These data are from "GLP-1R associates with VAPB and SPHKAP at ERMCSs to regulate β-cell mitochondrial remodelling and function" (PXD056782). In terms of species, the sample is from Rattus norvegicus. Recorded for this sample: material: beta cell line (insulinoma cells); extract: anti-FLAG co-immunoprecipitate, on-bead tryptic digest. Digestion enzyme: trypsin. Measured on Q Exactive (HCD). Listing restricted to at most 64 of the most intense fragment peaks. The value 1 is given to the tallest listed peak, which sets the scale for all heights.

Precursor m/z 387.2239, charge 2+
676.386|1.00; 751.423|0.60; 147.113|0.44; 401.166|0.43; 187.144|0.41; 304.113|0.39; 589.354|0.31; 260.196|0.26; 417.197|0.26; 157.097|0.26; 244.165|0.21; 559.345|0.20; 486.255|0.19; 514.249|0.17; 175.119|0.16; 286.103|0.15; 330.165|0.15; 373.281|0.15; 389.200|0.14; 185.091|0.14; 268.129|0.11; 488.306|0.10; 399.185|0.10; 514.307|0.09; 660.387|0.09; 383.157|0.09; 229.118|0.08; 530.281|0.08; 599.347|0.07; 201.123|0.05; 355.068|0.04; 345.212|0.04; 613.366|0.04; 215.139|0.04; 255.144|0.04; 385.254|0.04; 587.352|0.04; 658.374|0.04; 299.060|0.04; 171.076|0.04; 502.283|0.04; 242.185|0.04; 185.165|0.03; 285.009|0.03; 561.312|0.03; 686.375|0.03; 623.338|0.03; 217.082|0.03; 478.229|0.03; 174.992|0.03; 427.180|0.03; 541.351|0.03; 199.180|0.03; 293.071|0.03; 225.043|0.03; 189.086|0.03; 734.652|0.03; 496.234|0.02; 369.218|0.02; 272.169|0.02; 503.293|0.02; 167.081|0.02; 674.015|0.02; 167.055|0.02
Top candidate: PSTDLLK
Reliability: 99%
Elemental formula: C34H60N8O12
Theoretical neutral mass: 772.4331 Da
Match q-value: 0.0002
Protein: Sphingosine-1-phosphate lyase 1 (Sgpl1, Q8CHN6)
Neutral mass: 772.433 Da
Order taken from the database: none
Peak labels:
y1+	147.113
a2+	157.097
b2-H2O+	167.081
internal ST-H2O	171.076
b2+	185.091
internal ST	189.086
internal DL-CO	201.123
internal TD	217.082
internal DL	229.118
y2-H2O+	242.185
y2+	260.196
b3-H2O+	268.129
internal STD-H2O	286.103
internal STD	304.113
internal TDL	330.165
y3+	373.281
b4-H2O+	383.157
b4+	401.166
internal STDL	417.197
a5+	486.255
y4+	488.306
b5-H2O+	496.234
b5+	514.249
y5+	589.354
y6-H2O+	658.374
y6+	676.386